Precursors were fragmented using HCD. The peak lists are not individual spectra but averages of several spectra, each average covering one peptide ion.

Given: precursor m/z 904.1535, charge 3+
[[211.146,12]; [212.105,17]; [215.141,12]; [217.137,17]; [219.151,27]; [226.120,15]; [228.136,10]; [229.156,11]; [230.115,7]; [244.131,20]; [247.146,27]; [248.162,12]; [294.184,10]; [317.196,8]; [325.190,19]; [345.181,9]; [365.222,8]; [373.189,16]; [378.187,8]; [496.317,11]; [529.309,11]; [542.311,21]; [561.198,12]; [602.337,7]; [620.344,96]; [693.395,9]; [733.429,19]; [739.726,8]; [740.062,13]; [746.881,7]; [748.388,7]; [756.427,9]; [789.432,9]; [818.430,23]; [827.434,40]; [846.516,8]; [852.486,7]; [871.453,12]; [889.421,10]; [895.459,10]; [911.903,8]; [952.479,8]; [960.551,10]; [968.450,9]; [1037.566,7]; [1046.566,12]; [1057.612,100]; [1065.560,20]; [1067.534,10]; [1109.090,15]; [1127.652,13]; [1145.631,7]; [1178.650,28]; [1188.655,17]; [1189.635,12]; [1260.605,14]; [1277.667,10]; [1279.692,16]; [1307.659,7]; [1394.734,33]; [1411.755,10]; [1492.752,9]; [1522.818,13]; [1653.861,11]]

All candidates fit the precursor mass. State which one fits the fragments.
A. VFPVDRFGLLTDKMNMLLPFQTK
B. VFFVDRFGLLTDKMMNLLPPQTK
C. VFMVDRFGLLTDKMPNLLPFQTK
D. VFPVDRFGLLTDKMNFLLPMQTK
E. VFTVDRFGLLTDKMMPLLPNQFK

VFMVDRFGLLTDKMPNLLPFQTK (C). Counting the matched b and y ions gives 5 for A, 2 for B, 20 for C, 2 for D and 2 for E.

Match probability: 0.99
Annotation: 211.146 [LP internal], 212.105 [PN internal], 215.141 [LT internal], 219.151 [a2+], 228.136 [NL internal], 230.115 [QT internal], 244.131 [DK internal], 247.146 [b2+], 248.162 [y2+], 325.190 [PNL internal], 345.181 [TDK internal], 373.189 [PFQ internal], 378.187 [b3+], 529.309 [y9++], 602.337 [y5-H2O+], 620.344 [y5+], 733.429 [y6+], 748.388 [b6+], 818.430 [b14-H2O++], 827.434 [b14++], 846.516 [y7+], 895.459 [b7+], 952.479 [b8+], 960.551 [y8+], 1037.566 [b18-NH3++], 1057.612 [y9+], 1065.560 [b9+], 1109.090 [y19-NH3++], 1178.650 [b10+], 1188.655 [y10+], 1279.692 [b11+], 1394.734 [b12+], 1522.818 [b13+], 1653.861 [b14+]